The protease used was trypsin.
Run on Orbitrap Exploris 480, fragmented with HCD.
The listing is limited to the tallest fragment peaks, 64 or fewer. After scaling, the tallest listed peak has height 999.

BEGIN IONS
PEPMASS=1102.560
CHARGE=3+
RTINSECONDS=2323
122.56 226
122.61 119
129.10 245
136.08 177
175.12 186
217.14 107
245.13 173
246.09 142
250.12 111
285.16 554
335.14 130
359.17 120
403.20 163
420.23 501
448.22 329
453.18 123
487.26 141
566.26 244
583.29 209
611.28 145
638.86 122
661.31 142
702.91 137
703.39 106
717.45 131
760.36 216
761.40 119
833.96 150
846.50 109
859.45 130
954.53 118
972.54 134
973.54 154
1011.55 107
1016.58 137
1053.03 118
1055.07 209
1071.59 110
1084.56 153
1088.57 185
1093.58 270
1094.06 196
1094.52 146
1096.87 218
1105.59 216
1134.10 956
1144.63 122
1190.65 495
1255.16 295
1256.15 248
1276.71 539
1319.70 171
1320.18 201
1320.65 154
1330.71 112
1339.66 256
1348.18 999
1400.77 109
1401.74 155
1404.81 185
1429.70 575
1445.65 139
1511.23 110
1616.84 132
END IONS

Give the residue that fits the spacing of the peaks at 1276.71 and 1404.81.
With a residue mass of 128.09, lysine (K) matches the gap of 128.10.

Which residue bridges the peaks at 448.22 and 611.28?
Peak-to-peak difference 163.06; matches tyrosine (Y), residue mass 163.06.

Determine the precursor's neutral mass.
By the relation M = (m/z − 1.00728) × 3, M is 3304.658 Da.

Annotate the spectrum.
129.10	y1-H2O
136.08	Imm-Y
217.14	int. ML-CO
245.13	int. ML
285.16	b3
335.14	int. GNY
420.23	a4
448.22	b4
583.29	a5
611.28	b5
638.86	y11(2+)
702.91	y12(2+)
717.45	y6
833.96	y14(2+)
846.50	y7
954.53	y17(2+)
1011.55	y18(2+)
1016.58	y9
1055.07	y19(2+)
1096.87	prec-NH3(3+)
1105.59	y20(2+)
1134.10	y21(2+)
1190.65	y22(2+)
1255.16	y23(2+)
1276.71	y11
1319.70	y24(2+)
1339.66	y25-NH3(2+)
1348.18	y25(2+)
1404.81	y12
1429.70	y26(2+)
1511.23	y27(2+)

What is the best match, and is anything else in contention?
LGNYYGEELGTSNAGIFDKPYGIEGMLLRK (prob. 0.99)
Another precursor seems to contribute: NMITGASQADAAVLVVNVDDAK, charge 2, m/z 1101.56; its peaks: b2 246.09, b3 359.17, y6 661.31, y8 859.45, y9 972.54